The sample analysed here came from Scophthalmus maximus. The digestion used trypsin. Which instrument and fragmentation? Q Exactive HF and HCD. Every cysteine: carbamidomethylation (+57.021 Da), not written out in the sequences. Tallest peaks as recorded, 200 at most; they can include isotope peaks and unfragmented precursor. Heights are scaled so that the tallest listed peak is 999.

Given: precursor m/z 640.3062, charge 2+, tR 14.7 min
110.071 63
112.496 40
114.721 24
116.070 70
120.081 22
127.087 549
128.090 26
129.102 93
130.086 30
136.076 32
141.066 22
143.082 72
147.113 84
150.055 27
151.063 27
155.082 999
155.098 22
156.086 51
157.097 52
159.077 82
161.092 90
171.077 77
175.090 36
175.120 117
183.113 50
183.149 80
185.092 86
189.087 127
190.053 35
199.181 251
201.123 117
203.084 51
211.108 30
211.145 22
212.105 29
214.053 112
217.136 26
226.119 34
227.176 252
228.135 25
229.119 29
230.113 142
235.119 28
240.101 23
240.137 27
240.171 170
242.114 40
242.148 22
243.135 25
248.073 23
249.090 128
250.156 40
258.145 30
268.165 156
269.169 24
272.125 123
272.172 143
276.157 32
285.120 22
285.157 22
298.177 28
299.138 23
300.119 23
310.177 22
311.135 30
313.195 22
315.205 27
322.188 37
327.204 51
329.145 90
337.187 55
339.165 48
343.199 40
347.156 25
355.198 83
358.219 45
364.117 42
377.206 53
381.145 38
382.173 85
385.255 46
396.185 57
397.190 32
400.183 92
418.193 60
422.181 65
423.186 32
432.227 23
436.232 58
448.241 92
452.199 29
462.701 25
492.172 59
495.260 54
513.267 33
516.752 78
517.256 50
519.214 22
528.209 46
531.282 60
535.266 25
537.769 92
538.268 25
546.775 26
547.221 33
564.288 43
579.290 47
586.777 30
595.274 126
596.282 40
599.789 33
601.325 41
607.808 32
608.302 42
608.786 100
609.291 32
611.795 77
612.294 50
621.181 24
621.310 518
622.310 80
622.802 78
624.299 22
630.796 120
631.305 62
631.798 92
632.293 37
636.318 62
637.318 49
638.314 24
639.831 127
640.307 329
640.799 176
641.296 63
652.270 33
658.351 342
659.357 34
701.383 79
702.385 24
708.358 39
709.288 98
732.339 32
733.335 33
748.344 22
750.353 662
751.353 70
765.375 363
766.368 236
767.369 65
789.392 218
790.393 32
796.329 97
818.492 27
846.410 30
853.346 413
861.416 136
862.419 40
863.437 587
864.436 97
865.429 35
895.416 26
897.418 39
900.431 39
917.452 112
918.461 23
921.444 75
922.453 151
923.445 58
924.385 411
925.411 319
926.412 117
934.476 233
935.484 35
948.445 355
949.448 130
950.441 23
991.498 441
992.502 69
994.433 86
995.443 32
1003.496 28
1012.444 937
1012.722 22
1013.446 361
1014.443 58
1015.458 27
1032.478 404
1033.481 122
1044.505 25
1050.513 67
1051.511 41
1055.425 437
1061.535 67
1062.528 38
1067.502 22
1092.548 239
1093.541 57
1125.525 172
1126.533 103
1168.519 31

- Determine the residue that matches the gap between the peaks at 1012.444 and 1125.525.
  The gap equals 113.081 and corresponds to leucine or isoleucine (L/I), which has a residue mass of 113.084.

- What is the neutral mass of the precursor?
  1278.598 Da, the result of (m/z minus 1.00728) times 2.

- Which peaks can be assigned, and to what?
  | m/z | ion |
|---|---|
| 127.087 | a2 |
| 128.090 | a2 isotope |
| 129.102 | y1-H2O |
| 130.086 | y1-NH3 |
| 147.113 | y1 |
| 155.082 | b2 |
| 156.086 | b2 isotope |
| 240.171 | a3 |
| 250.156 | b3-H2O |
| 258.145 | y2-H2O |
| 268.165 | b3 |
| 269.169 | b3 isotope |
| 276.157 | y2 |
| 298.177 | int(PIS) |
| 327.204 | a4 |
| 337.187 | b4-H2O |
| 355.198 | b4 |
| 377.206 | y3 |
| 448.241 | y4 |
| 595.274 | y5 |
| 596.282 | y5 isotope |
| 608.302 | precursor-CH4SO++ |
| 611.795 | y11++ |
| 612.294 | y11++ isotope |
| 640.307 | precursor++ |
| 701.383 | y7-CH4SO |
| 702.385 | y7-CH4SO isotope |
| 708.358 | y6 |
| 765.375 | y7 |
| 861.416 | y8-CH4SO |
| 862.419 | y8-CH4SO isotope |
| 925.411 | y8 |
| 926.412 | y8 isotope |
| 948.445 | y9-CH4SO |
| 949.448 | y9-CH4SO isotope |
| 994.433 | y9-H2O |
| 995.443 | y9-H2O isotope |
| 1012.444 | y9 |
| 1013.446 | y9 isotope |
| 1014.443 | y9 2nd isotope |
| 1061.535 | y10-CH4SO |
| 1125.525 | y10 |
| 1126.533 | y10 isotope |

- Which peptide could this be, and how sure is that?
  1. GPISCGIM[+15.9949]ATEK: 0.99
Probable co-eluting peptide: TM[+15.9949]DQMGSEIPR (2+), giving y1 175.120, b2 249.090, y2 272.172, b3 364.117, y3 385.255, b4 492.172, y6 658.351, y7 789.392, y8 917.452, y9 1032.478